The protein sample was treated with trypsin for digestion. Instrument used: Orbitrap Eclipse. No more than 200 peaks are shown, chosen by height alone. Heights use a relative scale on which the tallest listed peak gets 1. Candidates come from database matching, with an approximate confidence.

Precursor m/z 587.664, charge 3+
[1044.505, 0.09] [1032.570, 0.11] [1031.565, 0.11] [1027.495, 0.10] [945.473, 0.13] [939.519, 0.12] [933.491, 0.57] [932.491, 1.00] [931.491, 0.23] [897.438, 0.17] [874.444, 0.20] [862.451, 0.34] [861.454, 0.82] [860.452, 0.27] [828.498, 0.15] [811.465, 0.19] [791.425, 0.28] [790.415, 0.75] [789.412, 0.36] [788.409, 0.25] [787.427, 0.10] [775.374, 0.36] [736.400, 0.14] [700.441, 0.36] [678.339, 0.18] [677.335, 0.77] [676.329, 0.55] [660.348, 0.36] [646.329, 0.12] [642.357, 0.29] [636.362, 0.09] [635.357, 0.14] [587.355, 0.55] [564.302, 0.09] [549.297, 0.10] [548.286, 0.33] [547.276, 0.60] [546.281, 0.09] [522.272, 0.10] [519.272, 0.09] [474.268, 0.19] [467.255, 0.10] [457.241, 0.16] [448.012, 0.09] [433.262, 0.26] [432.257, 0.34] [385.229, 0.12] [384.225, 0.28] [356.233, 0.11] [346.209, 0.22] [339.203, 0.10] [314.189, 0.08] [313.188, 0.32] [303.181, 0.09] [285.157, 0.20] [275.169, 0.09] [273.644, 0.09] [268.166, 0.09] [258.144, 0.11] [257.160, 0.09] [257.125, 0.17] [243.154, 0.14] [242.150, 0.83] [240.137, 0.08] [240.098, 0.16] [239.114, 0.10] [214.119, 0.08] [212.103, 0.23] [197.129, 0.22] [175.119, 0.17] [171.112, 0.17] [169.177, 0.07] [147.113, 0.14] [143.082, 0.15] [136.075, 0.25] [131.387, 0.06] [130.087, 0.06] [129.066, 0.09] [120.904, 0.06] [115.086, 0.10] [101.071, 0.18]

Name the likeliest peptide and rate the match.
QQVHALQQQLLQAQK
Match probability: 99%
Other candidates: none in contention

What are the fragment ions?
101.07 -> a1, 130.09 -> y1-NH3, 147.11 -> y1, 239.11 -> b2-H2O, 240.10 -> b2-NH3, 257.13 -> b2, 257.16 -> y2-H2O, 258.14 -> y2-NH3, 273.64 -> b5-H2O^2, 275.17 -> y2, 313.19 -> int ALQ, 314.19 -> int ALQ+i, 346.21 -> y3, 457.24 -> y4-NH3, 467.26 -> b8^2, 474.27 -> y4, 522.27 -> b9-H2O^2, 546.28 -> b5-H2O, 635.36 -> b11-H2O^2, 660.35 -> b6-NH3, 700.44 -> y6, 787.43 -> b7-H2O, 788.41 -> b7-NH3, 811.47 -> y7-NH3, 828.50 -> y7, 939.52 -> y8-NH3

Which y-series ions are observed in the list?
y1, y2, y3, y4, y6 and y7.